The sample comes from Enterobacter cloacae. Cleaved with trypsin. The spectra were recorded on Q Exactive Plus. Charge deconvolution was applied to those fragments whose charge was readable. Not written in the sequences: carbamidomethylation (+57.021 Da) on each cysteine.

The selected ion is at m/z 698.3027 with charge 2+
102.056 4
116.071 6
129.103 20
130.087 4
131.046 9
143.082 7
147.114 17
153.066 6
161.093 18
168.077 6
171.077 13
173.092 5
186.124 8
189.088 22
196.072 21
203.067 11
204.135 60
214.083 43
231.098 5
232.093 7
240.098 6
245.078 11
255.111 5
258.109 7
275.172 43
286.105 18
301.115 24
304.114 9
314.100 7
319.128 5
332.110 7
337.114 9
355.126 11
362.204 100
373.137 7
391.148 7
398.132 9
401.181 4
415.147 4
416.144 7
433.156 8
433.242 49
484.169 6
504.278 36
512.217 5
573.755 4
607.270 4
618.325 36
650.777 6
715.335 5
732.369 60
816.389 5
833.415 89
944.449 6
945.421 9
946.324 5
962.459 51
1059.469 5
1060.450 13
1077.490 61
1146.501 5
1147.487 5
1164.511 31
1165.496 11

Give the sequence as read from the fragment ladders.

Precursor at m/z 698.3027 and 2+, hence neutral mass 1394.591 Da.

y series, read from the C-terminus, starting from water plus a proton (19.018):
y1 147.114: +128.096 = K
y2 204.135: +57.021 = G
y3 275.172: +71.037 = A
y4 362.204: +87.032 = S
y5 433.242: +71.038 = A
y6 504.278: +71.036 = A
y7 618.325: +114.047 = N
y8 732.369: +114.044 = N
y9 833.415: +101.046 = T
y10 962.459: +129.044 = E
y11 1077.490: +115.031 = D
y12 1164.511: +87.021 = S
Last y ion to MH+: 231.09 = a mass that would fit A + C(+57.02)

b ladder (N-terminus first), start = proton (1.007):
b1 131.046: +130.039 = S with the terminal +43.01
b2 232.093: +101.047 = T
b3 319.128: +87.035 = S

It matches (carb)-STSDETNNAASAGK, which is 1394.591 Da by calculation.

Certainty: 85%
Fragment assignments:
102.056  E immonium
129.103  y1-H2O
130.087  y1-NH3
131.046  b1
143.082  int. AA
147.114  y1
161.093  int. TS-CO
171.077  int. TS-H2O
186.124  y2-H2O
189.088  int. TS
203.067  int. SD
204.135  y2
214.083  b2-H2O
231.098  int. ET
232.093  b2
245.078  int. DE
275.172  y3
286.105  int. TSD-H2O
301.115  b3-H2O
304.114  int. TSD
314.100  int. SDE-H2O
319.128  b3
332.110  int. SDE
362.204  y4
401.181  int. TNNA
416.144  b4-H2O
433.156  int. TSDE
433.242  y5
504.278  y6
573.755  y12-H2O²⁺
618.325  y7
715.335  y8-NH3
732.369  y8
816.389  y9-NH3
833.415  y9
944.449  y10-H2O
945.421  y10-NH3
962.459  y10
1059.469  y11-H2O
1060.450  y11-NH3
1077.490  y11
1146.501  y12-H2O
1147.487  y12-NH3
1164.511  y12